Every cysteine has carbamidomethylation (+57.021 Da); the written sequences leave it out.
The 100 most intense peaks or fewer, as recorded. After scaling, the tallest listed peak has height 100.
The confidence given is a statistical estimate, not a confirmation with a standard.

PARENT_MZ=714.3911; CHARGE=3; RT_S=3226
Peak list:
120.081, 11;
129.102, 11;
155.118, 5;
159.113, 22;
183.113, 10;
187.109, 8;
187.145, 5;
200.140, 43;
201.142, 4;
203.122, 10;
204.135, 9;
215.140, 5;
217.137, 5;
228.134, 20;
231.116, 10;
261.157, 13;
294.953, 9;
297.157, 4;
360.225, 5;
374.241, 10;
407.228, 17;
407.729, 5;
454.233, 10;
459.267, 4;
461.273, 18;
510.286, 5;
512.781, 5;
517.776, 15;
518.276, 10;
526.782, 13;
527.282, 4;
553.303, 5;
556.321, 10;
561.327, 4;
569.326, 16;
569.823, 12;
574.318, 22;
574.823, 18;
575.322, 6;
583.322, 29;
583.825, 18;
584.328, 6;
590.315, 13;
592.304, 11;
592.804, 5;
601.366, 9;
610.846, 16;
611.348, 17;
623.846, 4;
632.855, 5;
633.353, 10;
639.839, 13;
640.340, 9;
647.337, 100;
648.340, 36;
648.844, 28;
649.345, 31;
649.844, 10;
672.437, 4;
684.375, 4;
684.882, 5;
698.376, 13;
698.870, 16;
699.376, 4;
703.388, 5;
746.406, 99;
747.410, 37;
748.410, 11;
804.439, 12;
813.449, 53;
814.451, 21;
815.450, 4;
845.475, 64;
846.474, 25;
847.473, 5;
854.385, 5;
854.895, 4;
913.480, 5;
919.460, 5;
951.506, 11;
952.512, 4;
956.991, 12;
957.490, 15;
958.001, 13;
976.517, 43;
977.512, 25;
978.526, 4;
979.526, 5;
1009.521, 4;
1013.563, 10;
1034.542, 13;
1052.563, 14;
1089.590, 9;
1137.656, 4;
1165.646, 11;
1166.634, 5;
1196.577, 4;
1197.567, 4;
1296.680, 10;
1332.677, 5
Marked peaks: y2 204.135, y3²⁺ 159.113, y4 374.241, y5 461.273, y6 590.315, y7 647.337, y8 746.406, y9 845.475, y10 976.517, b2 187.109, b7 804.439, b8 951.506, b9 1052.563, b9²⁺ 526.782, b10 1165.646, b10²⁺ 583.322, b11 1296.680, b12²⁺ 698.376, y1-H2O 129.102, b9-H2O 1034.542, b9-H2O²⁺ 517.776, b10-H2O²⁺ 574.318, b11-H2O²⁺ 639.839, internal-TL-CO 187.145, internal-MV-CO 203.122, internal-TL 215.140, internal-GLG 228.134, internal-MV 231.116, imm(F) 120.081, b9-H2O²⁺ isotope 518.276, b9²⁺ isotope 527.282, b10-H2O²⁺ isotope 574.823, b10-H2O²⁺ 2nd isotope 575.322, b10²⁺ isotope 583.825, b10²⁺ 2nd isotope 584.328, b11-H2O²⁺ isotope 640.340, y7 isotope 648.340, y7 2nd isotope 649.345, y8 isotope 747.410, y8 2nd isotope 748.410, y9 isotope 846.474, y9 2nd isotope 847.473, b8 isotope 952.512, y10 isotope 977.512
Peptide: SVKRGFEFTLMVVGESGLGK [99%]
Mods: none; Formula: C96H157N25O28S; Monoisotopic mass: 2140.1351 Da; Bond coverage: 13 of 19; Protein: Septin-7 (SEPTIN7, Q16181); Taxon: Homo sapiens; Order taken from the database: S1-V2, K3-E7, G19-K20

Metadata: Source organism: Homo sapiens. The peptides result from digestion with trypsin. Fragmentation method: HCD.